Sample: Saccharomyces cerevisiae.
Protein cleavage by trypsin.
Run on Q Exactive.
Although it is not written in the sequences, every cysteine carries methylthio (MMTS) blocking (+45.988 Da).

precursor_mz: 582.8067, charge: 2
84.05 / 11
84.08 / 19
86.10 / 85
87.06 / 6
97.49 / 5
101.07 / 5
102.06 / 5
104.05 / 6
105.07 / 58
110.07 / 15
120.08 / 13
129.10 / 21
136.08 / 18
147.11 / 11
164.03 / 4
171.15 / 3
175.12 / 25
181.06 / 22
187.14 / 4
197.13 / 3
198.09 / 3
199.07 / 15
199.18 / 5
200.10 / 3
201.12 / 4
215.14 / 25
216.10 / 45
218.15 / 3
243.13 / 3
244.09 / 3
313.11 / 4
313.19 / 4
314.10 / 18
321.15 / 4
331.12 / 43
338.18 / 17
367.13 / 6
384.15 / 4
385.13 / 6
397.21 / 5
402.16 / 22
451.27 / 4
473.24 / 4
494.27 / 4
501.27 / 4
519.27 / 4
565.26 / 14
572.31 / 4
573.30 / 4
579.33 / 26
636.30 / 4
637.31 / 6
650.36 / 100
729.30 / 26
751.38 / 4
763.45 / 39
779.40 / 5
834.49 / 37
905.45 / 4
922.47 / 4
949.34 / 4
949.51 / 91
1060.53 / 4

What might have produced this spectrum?
SQDAIAQIYR, probability 99%

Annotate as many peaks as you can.
* 175.12 = y1
* 338.18 = y2
* 451.27 = y3
* 579.33 = y4
* 650.36 = y5
* 763.45 = y6
* 834.49 = y7
* 949.51 = y8
* 216.10 = b2
* 331.12 = b3
* 402.16 = b4
* 198.09 = b2-18
* 199.07 = b2-17
* 313.11 = b3-18
* 314.10 = b3-17
* 384.15 = b4-18
* 385.13 = b4-17
* 200.10 = internal AQ
* 244.09 = internal QD
* 313.19 = internal IAQ
* 84.05 = immonium Q-17
* 86.10 = immonium L/I
* 101.07 = immonium Q
* 136.08 = immonium Y

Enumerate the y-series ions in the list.
y1, y2, y3, y4, y5, y6, y7 and y8.

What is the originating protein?
AP-2 complex subunit sigma (APS2, Q00381), residues 31 to 40.

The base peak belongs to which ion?
Assignment for m/z 650.36: y5, i.e. the last 5 residues (AQIYR), charge 1+.